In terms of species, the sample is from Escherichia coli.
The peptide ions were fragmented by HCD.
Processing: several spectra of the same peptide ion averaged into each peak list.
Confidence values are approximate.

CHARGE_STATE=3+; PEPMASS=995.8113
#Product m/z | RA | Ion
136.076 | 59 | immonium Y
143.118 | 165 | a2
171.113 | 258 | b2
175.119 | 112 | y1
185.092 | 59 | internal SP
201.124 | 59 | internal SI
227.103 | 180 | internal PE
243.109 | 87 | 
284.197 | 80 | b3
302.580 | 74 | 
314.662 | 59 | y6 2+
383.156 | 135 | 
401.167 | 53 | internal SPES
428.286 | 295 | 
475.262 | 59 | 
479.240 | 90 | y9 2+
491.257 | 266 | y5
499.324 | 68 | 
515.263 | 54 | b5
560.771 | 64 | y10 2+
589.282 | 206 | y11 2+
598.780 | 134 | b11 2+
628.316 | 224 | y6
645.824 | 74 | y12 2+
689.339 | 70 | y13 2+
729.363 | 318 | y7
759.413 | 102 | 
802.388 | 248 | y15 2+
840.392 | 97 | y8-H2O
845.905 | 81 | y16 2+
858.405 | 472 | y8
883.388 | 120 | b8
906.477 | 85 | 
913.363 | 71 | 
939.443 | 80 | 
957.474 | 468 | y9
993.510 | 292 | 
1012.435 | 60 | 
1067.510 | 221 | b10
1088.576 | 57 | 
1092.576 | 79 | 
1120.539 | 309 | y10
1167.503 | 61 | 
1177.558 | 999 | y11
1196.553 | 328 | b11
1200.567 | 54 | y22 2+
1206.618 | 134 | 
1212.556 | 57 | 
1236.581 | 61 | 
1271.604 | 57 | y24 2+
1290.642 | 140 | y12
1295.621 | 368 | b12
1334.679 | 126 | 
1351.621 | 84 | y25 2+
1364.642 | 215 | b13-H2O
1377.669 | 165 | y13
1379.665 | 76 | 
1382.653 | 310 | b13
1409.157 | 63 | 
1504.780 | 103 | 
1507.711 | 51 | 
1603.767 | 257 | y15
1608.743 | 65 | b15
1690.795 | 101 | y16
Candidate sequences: {"AVIC(cam)AAC(cam)HLAEVSPESIGYVETHGTGTR": 0.99}
Calculated mass: 2984.4120 Da; Explained intensity: 77%; Cleavages seen: 20 of 27; Residues the ladder does not order: A1-V2, C7-H8, L9-A10, P14-E15, G24-T27